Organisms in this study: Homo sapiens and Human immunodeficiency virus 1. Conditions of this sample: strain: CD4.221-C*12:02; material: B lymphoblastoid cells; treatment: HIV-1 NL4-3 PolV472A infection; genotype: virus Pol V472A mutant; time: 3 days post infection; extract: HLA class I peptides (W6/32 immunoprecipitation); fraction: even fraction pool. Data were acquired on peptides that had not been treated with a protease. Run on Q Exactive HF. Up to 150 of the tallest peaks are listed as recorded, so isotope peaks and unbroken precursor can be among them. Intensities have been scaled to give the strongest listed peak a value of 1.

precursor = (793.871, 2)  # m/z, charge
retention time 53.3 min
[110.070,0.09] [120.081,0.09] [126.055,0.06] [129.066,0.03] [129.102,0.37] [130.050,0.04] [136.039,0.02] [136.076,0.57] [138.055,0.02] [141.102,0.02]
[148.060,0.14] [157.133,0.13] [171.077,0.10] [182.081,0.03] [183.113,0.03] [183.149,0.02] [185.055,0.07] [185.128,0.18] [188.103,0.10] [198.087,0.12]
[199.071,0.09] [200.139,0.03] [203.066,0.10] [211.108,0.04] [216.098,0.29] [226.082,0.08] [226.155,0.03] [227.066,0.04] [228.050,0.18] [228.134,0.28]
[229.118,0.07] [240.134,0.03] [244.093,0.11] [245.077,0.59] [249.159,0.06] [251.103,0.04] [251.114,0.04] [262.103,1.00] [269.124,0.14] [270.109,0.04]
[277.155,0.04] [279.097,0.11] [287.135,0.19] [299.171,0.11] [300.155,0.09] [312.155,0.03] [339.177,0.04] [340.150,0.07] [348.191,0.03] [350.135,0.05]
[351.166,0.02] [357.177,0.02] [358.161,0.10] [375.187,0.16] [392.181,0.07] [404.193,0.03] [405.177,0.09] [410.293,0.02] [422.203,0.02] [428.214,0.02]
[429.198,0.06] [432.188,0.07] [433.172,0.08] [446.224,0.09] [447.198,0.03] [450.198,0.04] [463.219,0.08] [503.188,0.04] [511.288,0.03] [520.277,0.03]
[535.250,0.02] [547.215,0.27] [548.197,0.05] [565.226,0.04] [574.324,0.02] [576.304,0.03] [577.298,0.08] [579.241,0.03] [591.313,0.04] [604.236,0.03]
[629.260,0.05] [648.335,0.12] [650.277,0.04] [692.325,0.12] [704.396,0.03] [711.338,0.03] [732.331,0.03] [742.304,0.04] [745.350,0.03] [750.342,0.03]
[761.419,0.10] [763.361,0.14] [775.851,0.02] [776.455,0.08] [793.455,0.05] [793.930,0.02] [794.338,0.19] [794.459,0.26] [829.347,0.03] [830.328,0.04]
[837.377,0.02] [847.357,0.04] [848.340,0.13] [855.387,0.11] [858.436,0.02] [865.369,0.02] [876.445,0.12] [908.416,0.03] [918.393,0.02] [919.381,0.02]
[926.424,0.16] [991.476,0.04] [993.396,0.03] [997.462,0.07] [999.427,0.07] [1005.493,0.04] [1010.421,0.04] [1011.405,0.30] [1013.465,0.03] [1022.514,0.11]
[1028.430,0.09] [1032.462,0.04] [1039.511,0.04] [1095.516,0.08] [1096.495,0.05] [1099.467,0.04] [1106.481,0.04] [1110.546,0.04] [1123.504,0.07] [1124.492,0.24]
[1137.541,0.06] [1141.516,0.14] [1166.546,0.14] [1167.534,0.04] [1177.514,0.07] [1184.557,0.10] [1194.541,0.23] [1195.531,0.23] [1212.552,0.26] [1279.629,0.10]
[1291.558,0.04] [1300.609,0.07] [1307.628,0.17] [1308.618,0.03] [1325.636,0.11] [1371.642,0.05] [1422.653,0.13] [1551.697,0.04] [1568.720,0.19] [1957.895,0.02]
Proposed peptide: QSAYDGKDYIALNE (prob. 99%)
Chemical formula: C69H103N17O26; Monoisotopic mass: 1585.7260 Da; Explained intensity: 59%; Cleavages seen: 11 of 13; Protein match: HLA class I histocompatibility antigen, C alpha chain (HLA-C, P10321); Observed mass: 1585.727 Da
Peak identities: {"148.060": "y1", "262.103": "y2", "375.187": "y3", "446.224": "y4", "1022.514": "y9", "1137.541": "y10", "1300.609": "y11", "1371.642": "y12", "216.098": "b2", "287.135": "b3", "450.198": "b4", "565.226": "b5", "750.342": "b7", "865.369": "b8", "1028.430": "b9", "1141.516": "b10", "1212.552": "b11", "1325.636": "b12", "130.050": "y1-H2O", "244.093": "y2-H2O", "245.077": "y2-NH3", "357.177": "y3-H2O", "358.161": "y3-NH3", "428.214": "y4-H2O", "429.198": "y4-NH3", "1005.493": "y9-NH3", "198.087": "b2-H2O", "199.071": "b2-NH3", "269.124": "b3-H2O", "270.109": "b3-NH3", "432.188": "b4-H2O", "433.172": "b4-NH3", "547.215": "b5-H2O", "548.197": "b5-NH3", "604.236": "b6-H2O", "732.331": "b7-H2O", "847.357": "b8-H2O", "848.340": "b8-NH3", "1010.421": "b9-H2O", "1011.405": "b9-NH3", "1123.504": "b10-H2O", "1124.492": "b10-NH3", "1194.541": "b11-H2O", "1307.628": "b12-H2O", "1422.653": "b13-NH3", "711.338": "b13-H2O^2+", "188.103": "a2", "422.203": "a4", "837.377": "a8", "1184.557": "a11", "157.133": "int IA-CO", "185.128": "int IA", "200.139": "int LN-CO", "228.134": "int LN", "249.159": "int YI-CO", "251.103": "int YD-CO", "277.155": "int YI", "279.097": "int YD", "299.171": "int ALN", "348.191": "int YIA", "350.135": "int AYD", "392.181": "int DYI", "463.219": "int DYIA", "520.277": "int KDYI", "136.076": "imm(Y)"}